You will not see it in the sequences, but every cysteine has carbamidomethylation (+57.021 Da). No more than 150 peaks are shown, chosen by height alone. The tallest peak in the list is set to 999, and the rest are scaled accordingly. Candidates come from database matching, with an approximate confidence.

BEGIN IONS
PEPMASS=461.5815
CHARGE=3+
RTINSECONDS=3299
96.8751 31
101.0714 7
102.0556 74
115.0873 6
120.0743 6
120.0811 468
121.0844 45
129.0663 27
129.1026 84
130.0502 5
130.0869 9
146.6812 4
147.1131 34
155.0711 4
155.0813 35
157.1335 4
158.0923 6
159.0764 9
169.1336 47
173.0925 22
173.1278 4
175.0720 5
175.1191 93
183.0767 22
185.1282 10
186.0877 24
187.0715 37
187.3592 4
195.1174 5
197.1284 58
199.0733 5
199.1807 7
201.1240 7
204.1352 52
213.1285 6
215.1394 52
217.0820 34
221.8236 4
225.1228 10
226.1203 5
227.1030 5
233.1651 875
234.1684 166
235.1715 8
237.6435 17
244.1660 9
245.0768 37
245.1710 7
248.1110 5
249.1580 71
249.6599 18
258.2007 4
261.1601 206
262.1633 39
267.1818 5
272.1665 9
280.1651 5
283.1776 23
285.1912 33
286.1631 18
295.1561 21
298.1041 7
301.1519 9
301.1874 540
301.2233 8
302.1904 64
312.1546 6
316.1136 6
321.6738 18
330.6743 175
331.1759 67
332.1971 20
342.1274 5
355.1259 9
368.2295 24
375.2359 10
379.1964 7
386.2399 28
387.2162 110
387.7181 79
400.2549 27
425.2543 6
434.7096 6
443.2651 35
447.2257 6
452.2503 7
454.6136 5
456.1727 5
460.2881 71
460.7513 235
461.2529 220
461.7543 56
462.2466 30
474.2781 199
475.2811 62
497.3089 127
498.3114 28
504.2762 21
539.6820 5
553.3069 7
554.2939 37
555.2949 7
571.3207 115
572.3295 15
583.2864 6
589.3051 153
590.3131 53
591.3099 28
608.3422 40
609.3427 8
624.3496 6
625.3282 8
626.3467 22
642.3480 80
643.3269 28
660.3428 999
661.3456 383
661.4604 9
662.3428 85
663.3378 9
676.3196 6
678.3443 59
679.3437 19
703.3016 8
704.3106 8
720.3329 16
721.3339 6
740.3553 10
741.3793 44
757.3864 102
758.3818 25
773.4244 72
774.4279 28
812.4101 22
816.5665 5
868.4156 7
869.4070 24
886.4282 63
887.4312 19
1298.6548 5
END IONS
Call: KGVTGQADEPVPGK
ID confidence: 99%
Molecular formula: C59H99N17O21
Monoisotopic mass: 1381.7201 Da
Backbone bonds with an ion: 11 of 13
Neutral mass: 1381.723 Da
Order taken from the database: K1-V3
Matched peaks:
- 101.0714: Q immonium
- 102.0556: E immonium
- 129.1026: y1-18
- 130.0869: y1-17
- 147.1131: y1
- 204.1352: y2
- 213.1285: b5-18^2
- 249.1580: y5^2
- 249.6599: y5^2 iso1
- 267.1818: b3-18
- 283.1776: y3-18
- 285.1912: b3
- 286.1631: b6^2
- 298.1041: int ADE-18
- 301.1874: y3
- 302.1904: y3 iso1
- 316.1136: int ADE
- 342.1274: int DEP
- 368.2295: b4-18
- 379.1964: b8^2
- 386.2399: b4
- 400.2549: y4
- 425.2543: b5-18
- 434.7096: b9-18^2
- 443.2651: b5
- 497.3089: y5
- 498.3114: y5 iso1
- 553.3069: b6-18
- 554.2939: b6-17
- 555.2949: b6-17 iso1
- 571.3207: b6
- 572.3295: b6 iso1
- 608.3422: y6-18
- 609.3427: y6-18 iso1
- 624.3496: b7-18
- 625.3282: b7-17
- 626.3467: y6
- 642.3480: b7
- 740.3553: b8-17
- 741.3793: y7
- 757.3864: b8
- 812.4101: y8
- 868.4156: b9-18
- 869.4070: b9-17
- 886.4282: b9
- 887.4312: b9 iso1

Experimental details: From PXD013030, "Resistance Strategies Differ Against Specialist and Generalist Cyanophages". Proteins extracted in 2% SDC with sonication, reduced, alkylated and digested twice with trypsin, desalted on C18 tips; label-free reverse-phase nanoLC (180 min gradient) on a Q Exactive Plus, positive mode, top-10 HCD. Sample conditions: organism: Synechococcus; treatment: cyanophage infection. Peptides were produced with trypsin as the protease. For these spectra the fragmentation method was HCD.